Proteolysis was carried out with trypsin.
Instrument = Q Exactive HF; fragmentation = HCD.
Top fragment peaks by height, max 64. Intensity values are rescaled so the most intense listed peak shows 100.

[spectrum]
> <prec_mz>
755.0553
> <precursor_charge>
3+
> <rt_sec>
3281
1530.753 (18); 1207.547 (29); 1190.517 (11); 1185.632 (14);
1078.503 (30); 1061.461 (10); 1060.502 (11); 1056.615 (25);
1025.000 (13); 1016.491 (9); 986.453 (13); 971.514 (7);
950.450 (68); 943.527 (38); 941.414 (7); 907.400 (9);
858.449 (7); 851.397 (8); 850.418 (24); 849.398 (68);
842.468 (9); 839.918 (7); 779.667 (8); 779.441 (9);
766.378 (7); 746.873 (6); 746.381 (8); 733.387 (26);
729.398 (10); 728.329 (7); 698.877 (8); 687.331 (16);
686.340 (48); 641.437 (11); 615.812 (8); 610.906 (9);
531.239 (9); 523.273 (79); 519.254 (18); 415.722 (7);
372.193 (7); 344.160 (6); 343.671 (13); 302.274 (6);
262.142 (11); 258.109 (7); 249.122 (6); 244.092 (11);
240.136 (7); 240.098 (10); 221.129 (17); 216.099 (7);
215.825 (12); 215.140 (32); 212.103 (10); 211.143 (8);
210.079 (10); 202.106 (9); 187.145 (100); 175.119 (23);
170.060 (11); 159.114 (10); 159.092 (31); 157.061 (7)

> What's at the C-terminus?
Arginine, symbol R.

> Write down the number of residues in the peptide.
Length: 19 residues.

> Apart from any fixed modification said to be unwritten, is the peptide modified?
No, nothing to report.

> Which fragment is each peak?
175.119 -> y1; 187.145 -> a2; 211.143 -> internal PL; 212.103 -> internal PN; 215.140 -> b2; 240.098 -> internal EQ-H2O; 244.092 -> internal GGE; 258.109 -> internal EQ; 262.142 -> y4^2; 343.671 -> y5^2; 415.722 -> b8^2; 523.273 -> y4; 531.239 -> y8-NH3^2; 686.340 -> y5; 698.877 -> b13-H2O^2; 733.387 -> b7; 849.398 -> y6; 943.527 -> b9; 950.450 -> y7; 1016.491 -> y17-NH3^2; 1025.000 -> y17^2; 1056.615 -> b10; 1060.502 -> y8-H2O; 1061.461 -> y8-NH3; 1078.503 -> y8; 1185.632 -> b11; 1190.517 -> y9-NH3; 1207.547 -> y9; 1530.753 -> y12

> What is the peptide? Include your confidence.
TLGGEKFPLIEQTYYPNHR
Assignment confidence: 99%

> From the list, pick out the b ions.
b2, b7, b8, b9, b10 and b11.

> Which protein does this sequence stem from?
Synapsin-2 (Syn2, Q64332), residues 239 to 257.

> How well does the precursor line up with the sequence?
The calculated m/z is 755.0550, so the error is +0.3 ppm.

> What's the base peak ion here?
The signal at m/z 187.145 is annotated a2: the first 2 residues (TL), charge 1+, minus CO.